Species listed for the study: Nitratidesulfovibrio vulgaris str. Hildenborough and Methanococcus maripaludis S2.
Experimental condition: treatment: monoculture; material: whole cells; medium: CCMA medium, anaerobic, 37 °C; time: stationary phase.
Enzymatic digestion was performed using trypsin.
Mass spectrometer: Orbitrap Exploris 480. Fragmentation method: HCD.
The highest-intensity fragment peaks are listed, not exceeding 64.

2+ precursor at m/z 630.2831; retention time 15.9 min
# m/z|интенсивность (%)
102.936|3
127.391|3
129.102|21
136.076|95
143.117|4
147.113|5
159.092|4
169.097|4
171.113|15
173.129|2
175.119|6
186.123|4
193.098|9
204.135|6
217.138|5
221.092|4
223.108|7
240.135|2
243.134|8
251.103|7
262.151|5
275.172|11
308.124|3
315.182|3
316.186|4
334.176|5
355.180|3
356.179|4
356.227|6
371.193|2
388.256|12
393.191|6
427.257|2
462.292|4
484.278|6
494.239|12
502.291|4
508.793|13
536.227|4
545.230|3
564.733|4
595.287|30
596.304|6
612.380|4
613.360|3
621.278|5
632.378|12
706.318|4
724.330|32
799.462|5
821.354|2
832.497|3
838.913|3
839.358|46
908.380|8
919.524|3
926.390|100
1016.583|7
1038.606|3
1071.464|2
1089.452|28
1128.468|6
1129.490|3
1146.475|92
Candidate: IGYSDETTMSR
Reliability: high
Modified residues: none
Chemical formula: C51H82N14O21S
Calculated monoisotopic mass: 1258.5500 Da
Explained intensity: 73%
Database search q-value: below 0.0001
Source protein: Uncharacterized protein (MMP0964, Q6LYM6)
Peaks accounted for: 926.390 is y8 | 136.076 is imm(Y) | 1146.475 is y10 | 839.358 is y7 | 724.330 is y6 | 595.287 is y5 | 1089.452 is y9 | 171.113 is b2 | 494.239 is y4 | 193.098 is int GY-28 | 908.380 is y8-18 | 251.103 is int YS | 223.108 is int YS-28 | 175.119 is y1 | 393.191 is y3 | 1128.468 is y10-18 | 621.278 is p-18^2+ | 262.151 is y2 | 334.176 is b3 | 706.318 is y6-18 | 221.092 is int GY | 143.117 is a2 | 564.733 is y10-18^2+ | 308.124 is int GYS | 545.230 is y9^2+ | 821.354 is y7-18
Likely also present: MIPSTVPPKYK, 2+, precursor 630.86. Ions: 147.113 is y1 | 632.378 is y5 | 832.497 is y7 | 919.524 is y8 | 1016.583 is y9